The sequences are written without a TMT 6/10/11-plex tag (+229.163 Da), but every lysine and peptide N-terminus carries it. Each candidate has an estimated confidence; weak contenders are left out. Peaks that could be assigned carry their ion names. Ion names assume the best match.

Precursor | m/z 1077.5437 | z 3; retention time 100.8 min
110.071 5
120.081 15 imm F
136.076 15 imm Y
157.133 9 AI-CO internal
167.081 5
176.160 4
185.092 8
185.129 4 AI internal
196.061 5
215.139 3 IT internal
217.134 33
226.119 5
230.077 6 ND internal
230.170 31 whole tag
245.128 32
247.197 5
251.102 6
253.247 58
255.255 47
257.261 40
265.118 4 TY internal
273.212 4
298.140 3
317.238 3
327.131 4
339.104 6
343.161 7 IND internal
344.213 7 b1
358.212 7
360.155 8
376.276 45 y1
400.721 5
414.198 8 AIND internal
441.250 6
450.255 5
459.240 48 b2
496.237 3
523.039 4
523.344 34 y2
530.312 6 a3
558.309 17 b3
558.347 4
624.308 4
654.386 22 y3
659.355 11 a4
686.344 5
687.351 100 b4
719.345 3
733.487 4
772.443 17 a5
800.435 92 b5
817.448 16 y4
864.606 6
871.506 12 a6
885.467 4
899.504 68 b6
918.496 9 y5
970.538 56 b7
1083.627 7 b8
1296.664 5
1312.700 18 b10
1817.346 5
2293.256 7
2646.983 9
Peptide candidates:
1. NDVELVAINDP[+15.9949]FITTDYM[+15.9949]TYMFK (0.99)
Modifications: oxidation on P11 and oxidation on M18
Chemical formula: C141[13C]8H226N28[15N]2O45S2
Precursor mass error: +3.8 ppm
Intensity explained: 65%
Backbone bonds with an ion: 14 of 22
Protein match: Glyceraldehyde-3-phosphate dehydrogenase (KIW84_052836, A0A9D4WR48)
Residues: 29-51
Organism: Pisum sativum

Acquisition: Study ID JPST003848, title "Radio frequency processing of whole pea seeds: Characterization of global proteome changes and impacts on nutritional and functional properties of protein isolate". The analysed material came from Lathyrus oleraceus subsp. oleraceus. Experimental condition: material: seed protein isolate. Digested with trypsin. Spectra were acquired on Q Exactive.